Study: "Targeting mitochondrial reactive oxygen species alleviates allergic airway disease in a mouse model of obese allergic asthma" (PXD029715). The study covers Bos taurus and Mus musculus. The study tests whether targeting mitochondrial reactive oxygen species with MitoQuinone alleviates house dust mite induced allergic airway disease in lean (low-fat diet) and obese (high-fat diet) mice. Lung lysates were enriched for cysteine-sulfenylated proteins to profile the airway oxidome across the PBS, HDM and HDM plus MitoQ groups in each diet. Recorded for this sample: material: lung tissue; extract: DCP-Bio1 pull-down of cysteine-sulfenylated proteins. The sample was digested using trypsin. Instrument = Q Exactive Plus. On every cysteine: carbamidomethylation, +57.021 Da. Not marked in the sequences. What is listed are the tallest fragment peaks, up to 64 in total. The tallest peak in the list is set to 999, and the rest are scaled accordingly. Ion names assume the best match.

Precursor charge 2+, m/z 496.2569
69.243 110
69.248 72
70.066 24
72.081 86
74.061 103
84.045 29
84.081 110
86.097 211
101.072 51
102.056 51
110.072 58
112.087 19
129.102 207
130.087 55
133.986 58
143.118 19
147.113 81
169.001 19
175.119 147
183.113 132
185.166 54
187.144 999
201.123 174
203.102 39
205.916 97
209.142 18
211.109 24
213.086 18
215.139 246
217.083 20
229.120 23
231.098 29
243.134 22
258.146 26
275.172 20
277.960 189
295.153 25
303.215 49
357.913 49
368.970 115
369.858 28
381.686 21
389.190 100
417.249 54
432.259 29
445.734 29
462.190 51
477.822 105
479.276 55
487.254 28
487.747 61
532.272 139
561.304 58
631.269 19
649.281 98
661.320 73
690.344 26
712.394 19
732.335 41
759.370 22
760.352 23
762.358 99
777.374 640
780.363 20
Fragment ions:
147.113,y1 +K
303.215,y2 +R
432.259,y3 +E
561.304,y4 +E
690.344,y5 +E
777.374,y6 +S
389.190,y6^2
445.734,y7^2 +I
215.139,b2 +TI
129.102,y1-H2O
130.087,y1-NH3
759.370,y6-H2O
760.352,y6-NH3
74.061,a1
187.144,a2
487.254,p-H2O^2
487.747,p-NH3^2
183.113,int. IS-H2O
201.123,int. IS
217.083,int. SE
84.045,immonium E-H2O
84.081,immonium K-NH3
86.097,immonium L/I
102.056,immonium E
112.087,immonium R-NH3
Matches:
#1 TISEEERK (moderate)
#2 TLSEEERK (very weak)
Leucine and isoleucine cannot be told apart here.
Neutral mass: 990.499 Da